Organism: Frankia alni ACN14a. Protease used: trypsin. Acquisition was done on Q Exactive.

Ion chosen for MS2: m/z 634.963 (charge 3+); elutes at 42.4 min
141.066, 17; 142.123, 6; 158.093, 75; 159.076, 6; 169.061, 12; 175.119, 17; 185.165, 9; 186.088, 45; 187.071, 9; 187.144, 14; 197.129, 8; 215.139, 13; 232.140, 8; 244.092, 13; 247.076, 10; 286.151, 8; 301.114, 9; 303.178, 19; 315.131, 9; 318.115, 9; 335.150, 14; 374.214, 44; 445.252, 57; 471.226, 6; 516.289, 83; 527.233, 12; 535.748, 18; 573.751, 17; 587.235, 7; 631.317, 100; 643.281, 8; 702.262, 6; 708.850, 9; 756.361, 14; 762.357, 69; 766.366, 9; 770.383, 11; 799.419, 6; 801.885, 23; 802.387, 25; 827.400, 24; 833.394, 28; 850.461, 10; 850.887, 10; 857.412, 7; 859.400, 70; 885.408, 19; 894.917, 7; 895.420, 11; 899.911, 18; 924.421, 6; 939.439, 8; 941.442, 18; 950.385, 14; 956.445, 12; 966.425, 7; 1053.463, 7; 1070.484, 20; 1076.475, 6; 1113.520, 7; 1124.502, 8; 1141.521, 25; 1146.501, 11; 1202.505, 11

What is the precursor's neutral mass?
First m/z − 1.00728, then × 3: 1901.867 Da.

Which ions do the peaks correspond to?
y1 175.12 | y2 232.14 | y3 303.18 | y4 374.21 | y5 445.25 | y6 516.29 | y7 631.32 | y8 762.36 | y9 833.39 | y11 1076.48 | y14^2 708.85 | y15^2 766.37 | y16^2 801.89 | y17^2 859.40 | y18^2 894.92 | b2 186.09 | b3 301.11 | b6 643.28 | b7 756.36 | b8 827.40 | b9 941.44 | b9^2 471.23 | b10 1070.48 | b10^2 535.75 | b11 1141.52 | y3-17 286.15 | y17-17^2 850.89 | b2-17 169.06 | b9-17 924.42 | b10-17 1053.46 | b10-17^2 527.23 | b11-17 1124.50 | a2 158.09 | int AD-28 159.08 | int AD 187.07 | int NE 244.09 | int MD 247.08 | int ANE 315.13 | y16^2 13C 802.39 | y18^2 13C 895.42

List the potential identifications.
NADADRLANEAMDAAAAGR
P(correct): 0.99
Probably mixed in: LTLEGEDPVTFDHDC(cam)R (3+), giving b2 215.14 | y2 335.15 | y4 587.24 | y5 702.26 | y7 950.39 | y9 1146.50